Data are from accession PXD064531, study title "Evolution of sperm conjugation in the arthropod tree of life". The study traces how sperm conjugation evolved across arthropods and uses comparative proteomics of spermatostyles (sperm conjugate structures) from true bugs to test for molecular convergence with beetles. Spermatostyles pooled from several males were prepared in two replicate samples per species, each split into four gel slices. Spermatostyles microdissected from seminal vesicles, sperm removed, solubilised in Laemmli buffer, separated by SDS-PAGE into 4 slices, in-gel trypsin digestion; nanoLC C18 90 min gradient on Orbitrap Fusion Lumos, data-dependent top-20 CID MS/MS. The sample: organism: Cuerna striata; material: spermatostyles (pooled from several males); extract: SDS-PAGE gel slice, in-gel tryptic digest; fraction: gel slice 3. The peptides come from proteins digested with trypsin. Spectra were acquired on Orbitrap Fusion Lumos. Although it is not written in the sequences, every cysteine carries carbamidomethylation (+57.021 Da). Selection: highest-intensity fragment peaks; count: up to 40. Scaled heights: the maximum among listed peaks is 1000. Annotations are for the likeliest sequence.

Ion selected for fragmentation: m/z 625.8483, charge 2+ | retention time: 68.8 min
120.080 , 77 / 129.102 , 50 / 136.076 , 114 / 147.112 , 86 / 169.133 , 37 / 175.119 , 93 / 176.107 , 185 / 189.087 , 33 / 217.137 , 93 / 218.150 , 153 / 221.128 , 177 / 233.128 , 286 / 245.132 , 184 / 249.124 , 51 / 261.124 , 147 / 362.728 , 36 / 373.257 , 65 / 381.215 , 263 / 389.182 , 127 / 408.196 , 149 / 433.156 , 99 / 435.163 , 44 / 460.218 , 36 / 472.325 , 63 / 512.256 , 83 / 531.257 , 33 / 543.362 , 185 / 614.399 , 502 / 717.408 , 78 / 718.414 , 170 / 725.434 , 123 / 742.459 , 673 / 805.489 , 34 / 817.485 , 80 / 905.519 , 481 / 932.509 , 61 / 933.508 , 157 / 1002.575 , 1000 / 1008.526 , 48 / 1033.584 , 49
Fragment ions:
- Imm-F, 120.080
- Imm-Y, 136.076
- y_1, 175.119
- a_2, 221.128
- PY-CO internal, 233.128
- b_2, 249.124
- PY internal, 261.124
- y_3, 373.257
- PYQ internal, 389.182
- PYQA internal, 460.218
- y_4, 472.325
- PYQAA internal, 531.257
- y_5, 543.362
- y_6, 614.399
- y_7-NH3, 725.434
- y_7, 742.459
- y_8, 905.519
- y_9, 1002.575
Proposed peptide: FTPYQAAVVVR (0.99)
Modifications: none; Calculated monoisotopic mass: 1249.6819 Da; Mass error: +0.1 ppm; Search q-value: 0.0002; Source protein: DhaK domain-containing protein (g.24689, A0A1B6G9A8); Position in protein: 419-429; Residues the ladder does not order: F1-T2